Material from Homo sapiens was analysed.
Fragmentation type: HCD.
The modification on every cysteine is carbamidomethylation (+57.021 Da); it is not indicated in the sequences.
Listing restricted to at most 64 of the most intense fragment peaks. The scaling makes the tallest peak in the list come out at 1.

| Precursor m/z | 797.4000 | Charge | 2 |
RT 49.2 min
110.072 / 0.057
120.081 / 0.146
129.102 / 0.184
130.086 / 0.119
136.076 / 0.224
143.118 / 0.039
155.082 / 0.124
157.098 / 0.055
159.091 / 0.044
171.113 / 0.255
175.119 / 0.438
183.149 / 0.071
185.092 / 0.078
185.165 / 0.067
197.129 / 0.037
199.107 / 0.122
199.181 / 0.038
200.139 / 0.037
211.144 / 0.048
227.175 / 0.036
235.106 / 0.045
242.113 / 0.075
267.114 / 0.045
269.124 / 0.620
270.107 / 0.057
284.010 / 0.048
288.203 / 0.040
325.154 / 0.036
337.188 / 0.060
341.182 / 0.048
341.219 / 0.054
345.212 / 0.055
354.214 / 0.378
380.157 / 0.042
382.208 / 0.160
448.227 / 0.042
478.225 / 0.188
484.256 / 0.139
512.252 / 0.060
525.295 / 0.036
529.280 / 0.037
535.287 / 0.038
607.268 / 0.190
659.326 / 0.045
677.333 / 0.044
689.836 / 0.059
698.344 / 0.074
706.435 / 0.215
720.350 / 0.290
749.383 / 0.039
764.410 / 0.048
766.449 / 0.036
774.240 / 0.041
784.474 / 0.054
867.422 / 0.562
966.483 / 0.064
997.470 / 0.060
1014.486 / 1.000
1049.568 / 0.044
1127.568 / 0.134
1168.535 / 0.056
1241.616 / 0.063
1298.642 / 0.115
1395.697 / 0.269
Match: PTPGNIFFLETSDR
Certainty: very strong
Monoisotopic mass: 1592.7835 Da; Mass error: +1.2 ppm; From protein: Lactosylceramide 4-alpha-galactosyltransferase (A4GALT, Q9NPC4)
Peak labels: Imm-F = 120.081 | internal-PG = 155.082 | a2 = 171.113 | y1 = 175.119 | b2 = 199.107 | internal-PGN = 269.124 | internal-PGNI = 382.208 | y4 = 478.225 | internal-PGNIF = 529.280 | y5 = 607.268 | y12-17^2+ = 689.836 | y12^2+ = 698.344 | y6 = 720.350 | y7 = 867.422 | y8-17 = 997.470 | y8 = 1014.486 | y9 = 1127.568 | y10 = 1241.616 | y11 = 1298.642 | y12 = 1395.697